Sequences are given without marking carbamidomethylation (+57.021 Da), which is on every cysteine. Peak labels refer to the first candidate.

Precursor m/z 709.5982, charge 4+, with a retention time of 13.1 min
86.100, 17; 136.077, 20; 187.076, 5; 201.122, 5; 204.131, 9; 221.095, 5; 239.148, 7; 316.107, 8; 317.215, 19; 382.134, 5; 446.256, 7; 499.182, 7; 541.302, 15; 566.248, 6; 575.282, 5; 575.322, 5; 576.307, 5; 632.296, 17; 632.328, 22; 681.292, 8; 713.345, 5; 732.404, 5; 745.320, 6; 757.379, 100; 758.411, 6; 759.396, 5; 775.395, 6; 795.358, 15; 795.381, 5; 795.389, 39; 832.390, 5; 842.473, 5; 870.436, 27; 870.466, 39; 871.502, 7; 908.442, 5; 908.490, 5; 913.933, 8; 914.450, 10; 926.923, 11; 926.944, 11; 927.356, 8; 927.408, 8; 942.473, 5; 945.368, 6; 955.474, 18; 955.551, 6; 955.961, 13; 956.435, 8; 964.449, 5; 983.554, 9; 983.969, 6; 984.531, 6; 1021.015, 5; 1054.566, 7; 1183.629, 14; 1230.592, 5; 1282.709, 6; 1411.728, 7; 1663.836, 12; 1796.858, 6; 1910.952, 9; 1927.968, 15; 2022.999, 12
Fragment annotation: none made
Peptide: no reliable match
Measured neutral mass: 2834.364 Da

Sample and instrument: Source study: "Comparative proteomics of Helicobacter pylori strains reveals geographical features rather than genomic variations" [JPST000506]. The sample: organism: Helicobacter pylori. Enzyme: trypsin.